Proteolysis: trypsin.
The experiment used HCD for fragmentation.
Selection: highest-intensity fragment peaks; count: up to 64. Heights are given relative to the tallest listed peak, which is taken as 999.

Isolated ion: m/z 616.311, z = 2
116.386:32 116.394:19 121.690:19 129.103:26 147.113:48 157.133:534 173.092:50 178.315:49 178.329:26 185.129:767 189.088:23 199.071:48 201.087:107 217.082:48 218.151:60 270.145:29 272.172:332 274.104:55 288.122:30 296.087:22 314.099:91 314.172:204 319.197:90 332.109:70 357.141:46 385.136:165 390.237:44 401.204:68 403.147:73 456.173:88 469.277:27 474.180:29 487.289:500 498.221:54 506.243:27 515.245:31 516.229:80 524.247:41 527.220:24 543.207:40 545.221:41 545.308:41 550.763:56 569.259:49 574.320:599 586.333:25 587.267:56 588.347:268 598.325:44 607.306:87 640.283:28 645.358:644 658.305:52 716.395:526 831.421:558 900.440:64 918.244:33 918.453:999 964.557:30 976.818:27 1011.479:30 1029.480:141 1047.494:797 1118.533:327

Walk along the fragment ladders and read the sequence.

The precursor ion (m/z 616.311, charge 2+) has a neutral mass of 1230.607 Da.

Reading the y ions from the C-terminus, with water plus a proton (19.018) as the start:
y1 147.113: +128.095 = K
y2 218.151: +71.038 = A
y3 319.197: +101.046 = T
y4 390.237: +71.040 = A
y5 487.289: +97.052 = P
y6 574.320: +87.031 = S
y7 645.358: +71.038 = A
y8 716.395: +71.037 = A
y9 831.421: +115.026 = D
y10 918.453: +87.032 = S
y11 1047.494: +129.041 = E
y12 1118.533: +71.039 = A
Last y ion to whole peptide (MH+): 113.08 = L/I

b series, read from the N-terminus, starting from a proton (1.007):
b2 185.129: +184.122 = a gap that fits A + L/I (order open)
b3 314.172: +129.043 = E
b4 401.204: +87.032 = S
b5 516.229: +115.025 = D
b6 587.267: +71.038 = A
b7 658.305: +71.038 = A

The matched peptide is LAESDAASPATAK, calculated mass 1230.609 Da. Caveat: nothing in these steps tells L from I.

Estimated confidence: 0.99
Matched peaks:
m/z 129.103: y1-H2O
m/z 147.113: y1
m/z 157.133: a2
m/z 173.092: int. AT
m/z 185.129: b2
m/z 189.088: int. ES-CO
m/z 199.071: int. ES-H2O
m/z 201.087: int. AE
m/z 217.082: int. ES
m/z 218.151: y2
m/z 270.145: int. PAT
m/z 274.104: int. SDA
m/z 314.099: int. ESD-H2O
m/z 314.172: b3
m/z 319.197: y3
m/z 332.109: int. ESD
m/z 390.237: y4
m/z 401.204: b4
m/z 403.147: int. AESD
m/z 469.277: y5-H2O
m/z 487.289: y5
m/z 498.221: b5-H2O
m/z 515.245: y11-H2O 2+
m/z 516.229: b5
m/z 524.247: y11 2+
m/z 550.763: y12-H2O 2+
m/z 569.259: b6-H2O
m/z 574.320: y6
m/z 587.267: b6
m/z 607.306: precursor-H2O 2+
m/z 645.358: y7
m/z 658.305: b7
m/z 716.395: y8
m/z 831.421: y9
m/z 900.440: y10-H2O
m/z 918.453: y10
m/z 1029.480: y11-H2O
m/z 1047.494: y11
m/z 1118.533: y12